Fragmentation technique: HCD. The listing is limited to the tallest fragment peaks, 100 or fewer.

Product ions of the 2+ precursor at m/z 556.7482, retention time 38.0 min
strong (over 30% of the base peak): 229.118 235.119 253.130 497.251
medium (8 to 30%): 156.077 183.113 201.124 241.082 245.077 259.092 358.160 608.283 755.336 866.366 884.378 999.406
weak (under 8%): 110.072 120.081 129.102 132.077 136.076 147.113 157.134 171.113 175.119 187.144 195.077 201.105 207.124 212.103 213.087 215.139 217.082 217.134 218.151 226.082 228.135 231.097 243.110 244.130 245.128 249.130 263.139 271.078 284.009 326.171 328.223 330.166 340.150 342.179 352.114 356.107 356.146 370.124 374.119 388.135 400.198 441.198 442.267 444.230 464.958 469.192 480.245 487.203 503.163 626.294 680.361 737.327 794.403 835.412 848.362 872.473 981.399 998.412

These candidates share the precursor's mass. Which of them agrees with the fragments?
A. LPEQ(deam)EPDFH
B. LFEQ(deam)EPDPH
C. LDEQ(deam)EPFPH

C, i.e. LDEQ(deam)EPFPH. Ion matches (b and y): 2 for A, 3 for B and 12 for C.

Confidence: 99%
Annotation:
immonium H	110.072
immonium F	120.081
y1	156.077
a2	201.124
internal-DE-CO	217.082
internal-PF-CO	217.134
b2	229.118
internal-EQ(deam)-CO	231.097
y2-H2O	235.119
internal-EQ(deam)-H2O	241.082
internal-DE	245.077
internal-PF	245.128
y4++	249.130
y2	253.130
internal-EQ(deam)	259.092
a3	330.166
b3-H2O	340.150
internal-PFP	342.179
internal-DEQ(deam)-H2O	356.107
internal-Q(deam)EP	356.146
b3	358.160
internal-EQ(deam)E-H2O	370.124
internal-DEQ(deam)	374.119
internal-EQ(deam)E	388.135
y3	400.198
b4-H2O	469.192
b4	487.203
y4	497.251
internal-DEQ(deam)E	503.163
y5-H2O	608.283
y5	626.294
y6-H2O	737.327
y6	755.336
y7-H2O	866.366
y7	884.378
y8-H2O	981.399
y8	999.406